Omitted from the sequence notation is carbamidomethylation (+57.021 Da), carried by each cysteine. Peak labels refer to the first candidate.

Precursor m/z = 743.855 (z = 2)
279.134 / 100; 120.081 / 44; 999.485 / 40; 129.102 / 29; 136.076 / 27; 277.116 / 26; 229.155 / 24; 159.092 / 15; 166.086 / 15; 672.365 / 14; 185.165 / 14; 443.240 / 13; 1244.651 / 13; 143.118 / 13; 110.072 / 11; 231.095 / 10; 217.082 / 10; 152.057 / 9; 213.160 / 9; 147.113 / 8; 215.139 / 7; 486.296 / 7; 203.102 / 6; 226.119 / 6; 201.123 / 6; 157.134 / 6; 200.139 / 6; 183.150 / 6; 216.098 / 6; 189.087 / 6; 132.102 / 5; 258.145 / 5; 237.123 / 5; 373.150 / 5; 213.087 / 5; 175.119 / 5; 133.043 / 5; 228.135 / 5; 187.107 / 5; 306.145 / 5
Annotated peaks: 120.08 imm(F), 166.09 y1, 277.12 y2-H2O, 672.37 b6
Possible sequences:
  SKEDLVSQGFTEF (60%)

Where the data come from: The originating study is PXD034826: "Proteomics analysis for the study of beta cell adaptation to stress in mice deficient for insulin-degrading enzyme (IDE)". The sample is from Mus musculus. Recorded for this sample: strain: NOD; material: pancreatic islets. Protease: trypsin. For these measurements the instrument was timsTOF. Fragments with a clear isotope pattern were recalculated as singly charged ions.